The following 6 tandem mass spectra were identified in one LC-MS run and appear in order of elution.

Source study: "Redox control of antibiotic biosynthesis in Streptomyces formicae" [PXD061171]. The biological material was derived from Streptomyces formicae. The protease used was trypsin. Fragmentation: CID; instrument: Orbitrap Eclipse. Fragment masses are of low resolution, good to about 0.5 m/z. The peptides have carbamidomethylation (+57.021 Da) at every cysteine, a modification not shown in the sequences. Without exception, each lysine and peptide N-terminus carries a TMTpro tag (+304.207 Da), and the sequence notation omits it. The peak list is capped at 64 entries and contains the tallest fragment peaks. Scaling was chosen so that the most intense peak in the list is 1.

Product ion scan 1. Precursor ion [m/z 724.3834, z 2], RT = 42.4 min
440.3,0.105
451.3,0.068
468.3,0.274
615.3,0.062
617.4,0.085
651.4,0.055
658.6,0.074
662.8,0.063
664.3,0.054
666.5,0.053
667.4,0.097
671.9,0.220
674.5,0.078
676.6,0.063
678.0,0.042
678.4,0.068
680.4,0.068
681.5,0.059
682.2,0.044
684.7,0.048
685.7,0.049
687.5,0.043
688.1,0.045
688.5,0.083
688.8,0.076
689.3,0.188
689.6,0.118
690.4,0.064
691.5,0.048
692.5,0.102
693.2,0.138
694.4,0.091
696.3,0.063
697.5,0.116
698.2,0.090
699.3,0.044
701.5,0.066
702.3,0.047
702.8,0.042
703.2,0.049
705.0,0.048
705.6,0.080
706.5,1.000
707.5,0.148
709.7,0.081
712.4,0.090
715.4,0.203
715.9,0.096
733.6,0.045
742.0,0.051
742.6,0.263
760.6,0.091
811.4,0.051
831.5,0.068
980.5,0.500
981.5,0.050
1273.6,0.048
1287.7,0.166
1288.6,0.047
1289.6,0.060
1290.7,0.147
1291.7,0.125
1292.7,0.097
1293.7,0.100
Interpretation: YPHELSGGQR
Est. probability: 90%
Also possible: none found
Mods: only the fixed ones | Calculated monoisotopic mass: 1446.7540 Da | Precursor mass error: -1.2 ppm | Neutral mass: 1446.752 Da
Assignments: {"a_1": 440.3, "b_1": 468.3, "y_6": 617.4, "a_3": 674.5, "precursor-H2O 2+": 715.4, "b_4": 831.5, "y_9": 980.5, "y_9 isotope": 981.5, "b_9": 1273.6}

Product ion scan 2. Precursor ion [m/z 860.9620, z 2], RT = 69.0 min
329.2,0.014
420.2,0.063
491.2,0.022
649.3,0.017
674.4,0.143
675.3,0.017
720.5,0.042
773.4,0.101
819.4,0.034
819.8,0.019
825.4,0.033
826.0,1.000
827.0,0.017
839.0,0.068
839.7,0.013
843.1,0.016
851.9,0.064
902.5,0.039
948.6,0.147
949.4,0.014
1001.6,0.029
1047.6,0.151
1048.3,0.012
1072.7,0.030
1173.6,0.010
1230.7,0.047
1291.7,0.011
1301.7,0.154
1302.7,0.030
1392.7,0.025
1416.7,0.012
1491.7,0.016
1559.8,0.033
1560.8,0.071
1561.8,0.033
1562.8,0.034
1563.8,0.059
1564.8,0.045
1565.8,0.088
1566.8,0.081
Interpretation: DAGTAVEVPFTPGR
Est. probability: 99%
Also possible: none found
Mods: only the fixed ones | Calculated monoisotopic mass: 1719.9116 Da | Precursor mass error: -1.3 ppm | Species: Streptomyces formicae | Neutral mass: 1719.909 Da
Assignments: {"y_3": 329.2, "b_1": 420.2, "b_2": 491.2, "y_6": 674.4, "y_6 isotope": 675.3, "b_5": 720.5, "y_7": 773.4, "b_6": 819.4, "precursor-H2O 2+": 851.9, "y_8": 902.5, "b_7": 948.6, "b_7 isotope": 949.4, "y_9": 1001.6, "b_8": 1047.6, "y_10": 1072.7, "y_12": 1230.7, "b_10": 1291.7, "y_13": 1301.7, "y_13 isotope": 1302.7, "b_11": 1392.7}

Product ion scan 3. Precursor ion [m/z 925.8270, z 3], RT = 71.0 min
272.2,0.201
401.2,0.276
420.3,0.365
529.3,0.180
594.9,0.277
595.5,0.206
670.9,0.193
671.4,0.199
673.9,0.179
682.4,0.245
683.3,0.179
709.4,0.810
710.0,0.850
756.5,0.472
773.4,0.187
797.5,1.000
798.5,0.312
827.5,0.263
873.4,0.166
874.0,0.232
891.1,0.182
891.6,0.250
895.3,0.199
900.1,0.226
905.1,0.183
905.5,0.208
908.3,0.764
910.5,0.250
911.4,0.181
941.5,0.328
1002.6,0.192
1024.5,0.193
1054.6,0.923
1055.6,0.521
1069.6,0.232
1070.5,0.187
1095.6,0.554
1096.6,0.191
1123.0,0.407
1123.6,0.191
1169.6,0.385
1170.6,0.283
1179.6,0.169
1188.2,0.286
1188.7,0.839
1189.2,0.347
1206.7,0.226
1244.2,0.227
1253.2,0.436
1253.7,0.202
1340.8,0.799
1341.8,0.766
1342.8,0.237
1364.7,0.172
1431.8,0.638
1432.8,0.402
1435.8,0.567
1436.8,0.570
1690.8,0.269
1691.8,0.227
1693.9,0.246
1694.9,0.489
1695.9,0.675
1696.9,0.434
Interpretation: EAPTTSTTLGTAPAGTGALSTAIEPR
Est. probability: 90%
Also possible: none found
Mods: only the fixed ones | Calculated monoisotopic mass: 2774.4623 Da | Precursor mass error: -1.1 ppm | Species: Streptomyces formicae | Neutral mass: 2774.459 Da
Assignments: {"y_2": 272.2, "y_3": 401.2, "y_14 2+": 670.9, "y_7": 773.4, "b_6-H2O": 873.4, "b_6": 891.6, "b_17 2+": 910.5, "b_23 2+": 1188.2, "b_9": 1206.7, "y_14": 1340.8, "y_14 isotope": 1341.8, "b_11": 1364.7, "b_12": 1435.8, "b_12 isotope": 1436.8}

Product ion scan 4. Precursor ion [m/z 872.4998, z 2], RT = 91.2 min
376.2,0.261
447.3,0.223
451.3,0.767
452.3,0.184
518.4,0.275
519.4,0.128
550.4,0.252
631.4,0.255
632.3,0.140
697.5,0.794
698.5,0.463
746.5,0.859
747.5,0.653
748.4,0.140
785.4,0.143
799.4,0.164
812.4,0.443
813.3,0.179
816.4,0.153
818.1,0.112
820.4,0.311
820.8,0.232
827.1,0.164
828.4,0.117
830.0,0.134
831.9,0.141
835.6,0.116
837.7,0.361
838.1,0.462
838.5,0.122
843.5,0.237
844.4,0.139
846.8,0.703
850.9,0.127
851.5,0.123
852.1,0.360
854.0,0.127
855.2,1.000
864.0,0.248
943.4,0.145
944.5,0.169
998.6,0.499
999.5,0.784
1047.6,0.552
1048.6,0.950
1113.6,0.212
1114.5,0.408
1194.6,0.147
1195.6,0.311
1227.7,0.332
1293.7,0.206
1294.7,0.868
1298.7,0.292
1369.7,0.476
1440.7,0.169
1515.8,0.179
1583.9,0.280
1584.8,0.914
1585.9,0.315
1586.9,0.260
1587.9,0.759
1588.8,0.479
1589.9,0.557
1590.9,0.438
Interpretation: AAALDWDFVK
Est. probability: 99%
Also possible: none found
Mods: only the fixed ones | Calculated monoisotopic mass: 1742.9853 Da | Precursor mass error: -0.1 ppm | Species: Streptomyces formicae | Neutral mass: 1742.985 Da
Assignments: {"b_1": 376.2, "b_2": 447.3, "y_1": 451.3, "y_1 isotope": 452.3, "b_3": 518.4, "b_3 isotope": 519.4, "y_2": 550.4, "b_4": 631.4, "b_4 isotope": 632.3, "y_3": 697.5, "y_3 isotope": 698.5, "b_5": 746.5, "y_4": 812.4, "y_4 isotope": 813.3, "y_5": 998.6, "b_7": 1047.6, "y_6": 1113.6, "b_8": 1194.6, "b_9": 1293.7}

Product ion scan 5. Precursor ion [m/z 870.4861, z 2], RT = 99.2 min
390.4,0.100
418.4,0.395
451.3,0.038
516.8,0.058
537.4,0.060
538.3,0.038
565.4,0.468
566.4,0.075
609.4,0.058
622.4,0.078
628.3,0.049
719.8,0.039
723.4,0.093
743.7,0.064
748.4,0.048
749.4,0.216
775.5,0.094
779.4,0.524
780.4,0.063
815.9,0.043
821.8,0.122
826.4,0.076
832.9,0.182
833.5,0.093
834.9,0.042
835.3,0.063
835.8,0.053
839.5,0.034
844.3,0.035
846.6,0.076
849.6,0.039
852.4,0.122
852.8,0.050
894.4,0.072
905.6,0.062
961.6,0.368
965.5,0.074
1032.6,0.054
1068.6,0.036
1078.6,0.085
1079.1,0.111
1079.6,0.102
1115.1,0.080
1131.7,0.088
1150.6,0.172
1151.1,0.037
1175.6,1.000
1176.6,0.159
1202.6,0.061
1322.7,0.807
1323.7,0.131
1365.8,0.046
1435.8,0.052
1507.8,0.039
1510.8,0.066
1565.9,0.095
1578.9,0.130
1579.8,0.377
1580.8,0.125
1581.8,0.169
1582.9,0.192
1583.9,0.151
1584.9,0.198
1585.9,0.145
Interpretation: LFPLADAVAYAER
Est. probability: 99%
Also possible: none found
Mods: only the fixed ones | Calculated monoisotopic mass: 1738.9579 Da | Precursor mass error: -0.1 ppm | Species: Streptomyces formicae | Neutral mass: 1738.958 Da
Assignments: {"a_1": 390.4, "b_1": 418.4, "a_2": 537.4, "y_4": 538.3, "b_2": 565.4, "b_2 isotope": 566.4, "y_5": 609.4, "b_4": 775.5, "y_7": 779.4, "y_7 isotope": 780.4, "b_5": 846.6, "y_8": 894.4, "b_6": 961.6, "y_9": 965.5, "b_7": 1032.6, "y_10": 1078.6, "b_8": 1131.7, "y_11": 1175.6, "y_11 isotope": 1176.6, "b_9": 1202.6, "y_12": 1322.7, "y_12 isotope": 1323.7, "b_10": 1365.8, "b_12": 1565.9}

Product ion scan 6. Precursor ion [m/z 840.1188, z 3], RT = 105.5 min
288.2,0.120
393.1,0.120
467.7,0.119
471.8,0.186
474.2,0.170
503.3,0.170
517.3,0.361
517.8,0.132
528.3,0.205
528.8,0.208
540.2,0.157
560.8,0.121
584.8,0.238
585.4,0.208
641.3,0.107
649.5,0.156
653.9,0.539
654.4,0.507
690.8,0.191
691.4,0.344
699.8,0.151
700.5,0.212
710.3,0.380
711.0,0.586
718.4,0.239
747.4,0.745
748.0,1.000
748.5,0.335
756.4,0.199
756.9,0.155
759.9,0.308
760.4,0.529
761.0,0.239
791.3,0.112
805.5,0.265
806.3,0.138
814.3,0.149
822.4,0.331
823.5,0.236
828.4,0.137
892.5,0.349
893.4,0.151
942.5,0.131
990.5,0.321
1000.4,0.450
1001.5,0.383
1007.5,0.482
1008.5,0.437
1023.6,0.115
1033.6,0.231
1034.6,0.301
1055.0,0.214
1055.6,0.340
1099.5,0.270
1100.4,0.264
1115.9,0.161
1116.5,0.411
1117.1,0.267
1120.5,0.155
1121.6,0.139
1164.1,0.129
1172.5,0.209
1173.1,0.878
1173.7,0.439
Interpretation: VVPNEVILETIDSSDEWIR
Est. probability: 99%
Also possible: none found
Mods: only the fixed ones | Calculated monoisotopic mass: 2517.3287 Da | Precursor mass error: +2.3 ppm | Species: Streptomyces formicae | Neutral mass: 2517.335 Da
Assignments: {"y_2": 288.2, "y_3": 474.2, "b_2": 503.3, "y_9 2+": 560.8, "b_9 2+": 649.5, "b_10 2+": 699.8, "y_5": 718.4, "b_11-H2O 2+": 747.4, "b_11 2+": 756.4, "y_6": 805.5, "y_6 isotope": 806.3, "b_12 2+": 814.3, "y_7": 892.5, "y_7 isotope": 893.4, "b_6": 942.5, "y_8": 1007.5, "b_7": 1055.6, "b_17 2+": 1116.5, "y_9": 1120.5, "y_9 isotope": 1121.6, "b_18 2+": 1173.1}